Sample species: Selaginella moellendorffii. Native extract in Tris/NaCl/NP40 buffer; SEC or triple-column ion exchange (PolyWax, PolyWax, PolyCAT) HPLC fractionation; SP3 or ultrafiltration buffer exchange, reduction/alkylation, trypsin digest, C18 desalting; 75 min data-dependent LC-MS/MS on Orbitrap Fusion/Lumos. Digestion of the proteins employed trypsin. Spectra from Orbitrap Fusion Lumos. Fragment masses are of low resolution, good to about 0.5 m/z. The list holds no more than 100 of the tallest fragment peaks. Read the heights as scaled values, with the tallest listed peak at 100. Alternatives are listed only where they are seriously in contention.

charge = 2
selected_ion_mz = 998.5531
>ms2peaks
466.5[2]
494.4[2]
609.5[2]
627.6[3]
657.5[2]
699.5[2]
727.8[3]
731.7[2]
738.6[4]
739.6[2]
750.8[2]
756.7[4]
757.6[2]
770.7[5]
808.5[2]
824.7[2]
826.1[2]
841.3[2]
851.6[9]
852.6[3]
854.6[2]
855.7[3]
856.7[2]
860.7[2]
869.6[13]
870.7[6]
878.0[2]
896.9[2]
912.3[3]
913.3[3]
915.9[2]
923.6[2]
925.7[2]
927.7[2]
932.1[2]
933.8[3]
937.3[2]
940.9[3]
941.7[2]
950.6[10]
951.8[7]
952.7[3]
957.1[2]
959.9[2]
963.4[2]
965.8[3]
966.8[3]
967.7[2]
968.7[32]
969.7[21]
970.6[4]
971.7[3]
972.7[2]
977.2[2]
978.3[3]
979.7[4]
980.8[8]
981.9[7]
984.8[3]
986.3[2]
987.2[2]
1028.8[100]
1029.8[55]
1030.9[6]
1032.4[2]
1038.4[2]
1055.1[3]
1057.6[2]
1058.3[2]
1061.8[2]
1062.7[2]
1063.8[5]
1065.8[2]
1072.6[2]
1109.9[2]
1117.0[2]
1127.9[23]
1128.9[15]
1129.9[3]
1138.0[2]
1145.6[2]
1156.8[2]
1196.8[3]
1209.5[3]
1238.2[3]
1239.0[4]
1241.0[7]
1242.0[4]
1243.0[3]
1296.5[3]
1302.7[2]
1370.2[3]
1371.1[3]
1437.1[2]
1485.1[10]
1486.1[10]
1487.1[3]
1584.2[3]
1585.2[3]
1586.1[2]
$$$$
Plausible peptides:
* ELGLVDELVPAEAVLTTAR (0.99)
Modifications: none | Theoretical neutral mass: 1995.0888 Da | Share of listed intensity explained: 65% | Bond coverage: 7 of 18
Identified fragments: y7 731.7 | y10 1028.8 | y11 1127.9 | y12 1241.0 | y14 1485.1 | y15 1584.2 | b6 627.6 | b7 756.7 | b8 869.6 | b9 968.7 | b5-18 494.4 | b6-18 609.5 | b7-18 738.6 | b8-18 851.6 | b9-18 950.6 | b7-18 M+1 739.6 | b7 M+1 757.6 | b8-18 M+1 852.6 | b8 M+1 870.7 | b9-18 M+1 951.8 | b9 M+1 969.7 | y10 M+1 1029.8 | y11 M+1 1128.9 | y12 M+1 1242.0 | y14 M+1 1486.1 | y15 M+1 1585.2